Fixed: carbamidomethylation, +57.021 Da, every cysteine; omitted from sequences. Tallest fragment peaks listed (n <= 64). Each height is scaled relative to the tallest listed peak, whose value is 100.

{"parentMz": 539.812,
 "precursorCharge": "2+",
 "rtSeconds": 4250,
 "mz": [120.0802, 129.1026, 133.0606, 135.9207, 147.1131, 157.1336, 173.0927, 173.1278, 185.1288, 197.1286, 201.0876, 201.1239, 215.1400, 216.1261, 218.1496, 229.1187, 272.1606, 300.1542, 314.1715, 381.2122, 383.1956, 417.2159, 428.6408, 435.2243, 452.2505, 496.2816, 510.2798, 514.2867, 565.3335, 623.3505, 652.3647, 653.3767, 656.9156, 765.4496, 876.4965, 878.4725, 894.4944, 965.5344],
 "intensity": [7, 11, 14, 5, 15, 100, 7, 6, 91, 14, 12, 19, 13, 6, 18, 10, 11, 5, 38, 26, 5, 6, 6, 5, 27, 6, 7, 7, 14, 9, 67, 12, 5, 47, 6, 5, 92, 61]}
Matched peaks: 129.10 y(1)-H2O | 147.11 y(1) | 157.13 a(2) | 173.09 int(AE-CO) | 185.13 b(2) | 201.09 int(AE) | 201.12 y(2)-NH3 | 218.15 y(2) | 272.16 int(SLA) | 314.17 b(3) | 381.21 y(3) | 435.22 y(4)-NH3 | 452.25 y(4) | 496.28 b(5)-H2O | 514.29 b(5) | 565.33 y(5) | 652.36 y(6) | 765.45 y(7) | 894.49 y(8) | 965.53 y(9)
Shortlist:
  LAEISLAYAK - 0.99
Modified residues: none
Monoisotopic mass: 1077.6070 Da
Explained intensity: 83%
Cleavages seen: 9 of 9
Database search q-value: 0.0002
Source protein: porphobilinogen synthase (RvY_08902-1, A0A1D1VGN4)
Residues: 169-178
Precursor neutral mass: 1077.609 Da
Order not shown by the fragments: none

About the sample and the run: Species listed for the study: Ramazzottius varieornatus and Hypsibius exemplaris. Two tardigrade species with different desiccation tolerance were compared by proteomics of their isolated storage cells, aiming to identify protein differences that could explain the tolerance disparity. Storage cells were isolated from starved adult animals of each species. The sample: material: storage cells; treatment: starved 48 h. Protein digestion was performed with trypsin. Mass spectrometer Orbitrap Exploris 480, fragmentation HCD.